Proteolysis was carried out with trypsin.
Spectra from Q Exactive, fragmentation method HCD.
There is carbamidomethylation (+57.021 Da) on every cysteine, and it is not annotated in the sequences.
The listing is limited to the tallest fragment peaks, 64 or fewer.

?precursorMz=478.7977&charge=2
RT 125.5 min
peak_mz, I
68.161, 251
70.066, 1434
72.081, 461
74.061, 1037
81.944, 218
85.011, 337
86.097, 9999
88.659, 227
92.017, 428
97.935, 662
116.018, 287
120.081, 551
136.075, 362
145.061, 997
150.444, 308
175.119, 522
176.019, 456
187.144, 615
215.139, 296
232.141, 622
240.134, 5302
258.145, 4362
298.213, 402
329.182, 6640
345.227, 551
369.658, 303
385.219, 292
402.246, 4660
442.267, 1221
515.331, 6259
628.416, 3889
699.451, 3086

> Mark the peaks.
175.12,y1 +R
232.14,y2 +G
345.23,y3 +L
402.25,y4 +G
515.33,y5 +I
628.42,y6 +I
699.45,y7 +A
145.06,b1 +(carb)-T
258.15,b2 +L
329.18,b3 +A
442.27,b4 +I
385.22,y4-NH3
240.13,b2-H2O
298.21,int. LAI
74.06,immonium T
86.10,immonium L/I

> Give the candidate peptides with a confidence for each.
{"(carb)-TLAIIGLGR": "90%"}

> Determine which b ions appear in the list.
b1, b2, b3 and b4.

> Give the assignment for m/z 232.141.
That's y2 at m/z 232.141, in other words the last 2 residues (GR), charge 1+.

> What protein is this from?
D-3-phosphoglycerate dehydrogenase (NEMVEDRAFT_v1g170150, A7SFV8), residues 147 to 155.

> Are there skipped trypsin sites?
None were missed.